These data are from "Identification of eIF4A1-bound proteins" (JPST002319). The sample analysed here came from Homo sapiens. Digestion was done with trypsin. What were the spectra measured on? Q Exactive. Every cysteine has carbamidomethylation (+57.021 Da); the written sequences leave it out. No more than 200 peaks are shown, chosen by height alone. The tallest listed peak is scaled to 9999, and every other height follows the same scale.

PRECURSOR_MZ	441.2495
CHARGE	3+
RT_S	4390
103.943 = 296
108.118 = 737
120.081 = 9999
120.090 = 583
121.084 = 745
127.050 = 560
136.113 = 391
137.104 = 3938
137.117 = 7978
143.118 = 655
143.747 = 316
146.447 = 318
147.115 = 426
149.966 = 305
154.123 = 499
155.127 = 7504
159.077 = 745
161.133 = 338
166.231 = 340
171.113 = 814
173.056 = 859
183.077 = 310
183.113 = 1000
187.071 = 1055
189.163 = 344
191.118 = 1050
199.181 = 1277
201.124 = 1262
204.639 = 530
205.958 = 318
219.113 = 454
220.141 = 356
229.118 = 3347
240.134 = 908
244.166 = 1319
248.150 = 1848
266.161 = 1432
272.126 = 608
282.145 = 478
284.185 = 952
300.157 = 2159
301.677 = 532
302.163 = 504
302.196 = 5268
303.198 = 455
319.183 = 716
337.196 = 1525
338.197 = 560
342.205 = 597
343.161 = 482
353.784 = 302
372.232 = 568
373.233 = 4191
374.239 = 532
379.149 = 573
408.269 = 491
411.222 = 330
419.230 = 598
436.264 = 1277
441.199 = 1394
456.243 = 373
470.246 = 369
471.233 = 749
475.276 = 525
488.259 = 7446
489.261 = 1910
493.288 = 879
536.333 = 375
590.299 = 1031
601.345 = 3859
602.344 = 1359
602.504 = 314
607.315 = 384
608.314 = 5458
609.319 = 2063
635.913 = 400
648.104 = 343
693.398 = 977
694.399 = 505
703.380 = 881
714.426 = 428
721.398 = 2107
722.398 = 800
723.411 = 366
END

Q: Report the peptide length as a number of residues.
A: Residue count: 12.

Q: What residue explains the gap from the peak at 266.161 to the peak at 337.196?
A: Measured gap 71.035 versus residue mass 71.037: a match to alanine (A).

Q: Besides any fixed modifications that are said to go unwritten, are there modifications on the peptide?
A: Yes, a heavy SILAC label on K1 and a heavy SILAC label on K12.

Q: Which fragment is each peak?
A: y1 +K(+8) at 155.127 | y2 +F at 302.196 | y3 +A at 373.233 | y4 +D at 488.259 | y5 +L at 601.345 | y6 +L at 714.426 | b2 +K(+8)E at 266.161 | b3 +A at 337.196 | b4 +V at 436.264 | b5 +G at 493.288 | b6 +D at 608.314 | b7 +L at 721.398 | y1-H2O at 137.117 | y2-H2O at 284.185 | y4-H2O at 470.246 | y4-NH3 at 471.233 | b2-H2O at 248.150 | b3-H2O at 319.183 | b5-H2O at 475.276 | b6-H2O at 590.299 | b7-H2O at 703.380 | a4 at 408.269 | a7 at 693.398 | internal AV-CO at 143.118 | internal DA-CO at 159.077 | internal AV at 171.113 | internal GD at 173.056 | internal DA at 187.071 | internal AF-CO at 191.118 | internal DL-CO at 201.124 | internal AF at 219.113 | internal DL at 229.118 | internal VGD at 272.126 | internal EAV-H2O at 282.145 | internal EAV at 300.157 | internal DLL at 342.205 | internal AVGD at 343.161 | immonium F at 120.081 | immonium F iso1 at 121.084 | y2 iso1 at 303.198 | b3 iso1 at 338.197 | y3 iso1 at 374.239 | y4 iso1 at 489.261 | y5 iso1 at 602.344 | b6 iso1 at 609.319 | a7 iso1 at 694.399 | b7 iso1 at 722.398

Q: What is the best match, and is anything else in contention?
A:
1) K(+8)EAVGDLLDAFK(+8) [99%]

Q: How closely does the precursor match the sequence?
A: The expected m/z is 441.2493, making the error +0.5 ppm.

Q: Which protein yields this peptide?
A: Eukaryotic translation initiation factor 4 gamma 1 (EIF4G1, Q04637), residues 524 to 535.

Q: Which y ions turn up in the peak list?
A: y1, y2, y3, y4, y5 and y6.